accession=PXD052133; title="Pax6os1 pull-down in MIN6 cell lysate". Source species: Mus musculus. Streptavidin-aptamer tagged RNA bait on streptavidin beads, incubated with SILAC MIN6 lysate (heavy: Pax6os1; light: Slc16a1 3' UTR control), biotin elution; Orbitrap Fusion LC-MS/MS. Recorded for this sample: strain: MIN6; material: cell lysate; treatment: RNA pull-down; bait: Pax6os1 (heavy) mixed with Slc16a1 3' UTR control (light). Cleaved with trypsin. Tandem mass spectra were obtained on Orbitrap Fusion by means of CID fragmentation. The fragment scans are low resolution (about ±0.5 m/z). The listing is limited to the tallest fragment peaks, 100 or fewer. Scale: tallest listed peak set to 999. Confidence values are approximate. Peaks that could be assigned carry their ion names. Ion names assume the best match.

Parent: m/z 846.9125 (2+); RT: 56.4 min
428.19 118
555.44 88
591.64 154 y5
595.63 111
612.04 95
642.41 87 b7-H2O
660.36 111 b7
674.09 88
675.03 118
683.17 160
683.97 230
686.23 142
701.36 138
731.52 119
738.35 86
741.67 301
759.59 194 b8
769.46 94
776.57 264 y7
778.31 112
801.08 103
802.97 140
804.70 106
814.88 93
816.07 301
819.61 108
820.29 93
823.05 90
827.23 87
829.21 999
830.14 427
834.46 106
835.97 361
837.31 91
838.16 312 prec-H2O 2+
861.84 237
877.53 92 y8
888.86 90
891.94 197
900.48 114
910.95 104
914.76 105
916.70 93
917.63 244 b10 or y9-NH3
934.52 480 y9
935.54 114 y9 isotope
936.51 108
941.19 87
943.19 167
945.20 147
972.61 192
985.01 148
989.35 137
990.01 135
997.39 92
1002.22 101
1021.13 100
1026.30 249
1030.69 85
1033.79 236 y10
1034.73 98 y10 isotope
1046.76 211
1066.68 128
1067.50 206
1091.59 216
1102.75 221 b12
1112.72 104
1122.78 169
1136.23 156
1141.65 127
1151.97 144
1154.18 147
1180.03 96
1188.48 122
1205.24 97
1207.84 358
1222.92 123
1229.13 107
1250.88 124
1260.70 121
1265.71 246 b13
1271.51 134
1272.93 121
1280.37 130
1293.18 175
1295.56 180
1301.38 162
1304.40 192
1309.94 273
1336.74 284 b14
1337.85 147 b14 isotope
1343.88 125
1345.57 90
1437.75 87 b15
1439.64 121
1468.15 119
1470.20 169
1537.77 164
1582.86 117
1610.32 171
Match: DSVSAAEVGTGQYATTK(+8)
Confidence: 99%
PTMs: a heavy SILAC label on K17; Molecular formula: C64[13C]6H113N17[15N]2O29; Mass error: +0.6 ppm; Bonds covered: 8 of 16; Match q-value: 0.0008; Residues whose order the peaks leave open: D1-E7, G11-Q12, T16-K17